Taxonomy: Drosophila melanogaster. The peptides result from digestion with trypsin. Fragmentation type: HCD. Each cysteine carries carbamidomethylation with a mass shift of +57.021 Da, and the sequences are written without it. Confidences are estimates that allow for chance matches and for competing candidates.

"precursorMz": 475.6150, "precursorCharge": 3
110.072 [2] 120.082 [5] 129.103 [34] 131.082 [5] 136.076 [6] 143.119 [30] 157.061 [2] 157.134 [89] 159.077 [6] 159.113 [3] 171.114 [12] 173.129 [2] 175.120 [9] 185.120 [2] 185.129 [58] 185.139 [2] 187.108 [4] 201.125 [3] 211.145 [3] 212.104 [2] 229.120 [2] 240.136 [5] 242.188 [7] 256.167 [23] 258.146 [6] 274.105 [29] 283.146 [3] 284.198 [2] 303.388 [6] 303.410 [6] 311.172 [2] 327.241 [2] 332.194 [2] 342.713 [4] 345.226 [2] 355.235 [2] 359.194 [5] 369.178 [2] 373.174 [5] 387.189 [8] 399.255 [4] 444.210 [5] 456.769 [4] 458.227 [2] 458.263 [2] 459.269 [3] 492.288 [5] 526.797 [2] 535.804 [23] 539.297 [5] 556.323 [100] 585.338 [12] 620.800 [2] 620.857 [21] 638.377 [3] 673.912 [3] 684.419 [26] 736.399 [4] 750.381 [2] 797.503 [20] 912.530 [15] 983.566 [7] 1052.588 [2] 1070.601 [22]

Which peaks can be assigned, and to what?
175.120 y1 +R, 345.226 y3 +GI, 459.269 y4 +N, 556.323 y5 +P, 684.419 y6 +K, 342.713 y6 2+, 797.503 y7 +L, 399.255 y7 2+, 912.530 y8 +D, 456.769 y8 2+, 983.566 y9 +A, 492.288 y9 2+, 1070.601 y10 +S, 535.804 y10 2+, 585.338 y11 2+ +V, 620.857 y12 2+ +A, 185.129 b2 +AL, 256.167 b3 +A, 355.235 b4 +V, 539.297 y5-NH3, 1052.588 y10-H2O, 526.797 y10-H2O 2+, 157.134 a2, 327.241 a4, 131.082 int(SA-CO), 143.119 int(AV-CO), 159.077 int(SA), 159.113 int(VS-CO), 171.114 int(AV), 187.108 int(VS), 201.125 int(DL-CO), 212.104 int(PN), 229.120 int(DL), 240.136 int(AVS-H2O), 242.188 int(LK), 258.146 int(AVS), 274.105 int(SAD), 284.198 int(LAV), 373.174 int(VSAD), 387.189 int(SADL)

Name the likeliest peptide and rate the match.
  ALAVSADLKPNGIR: 99%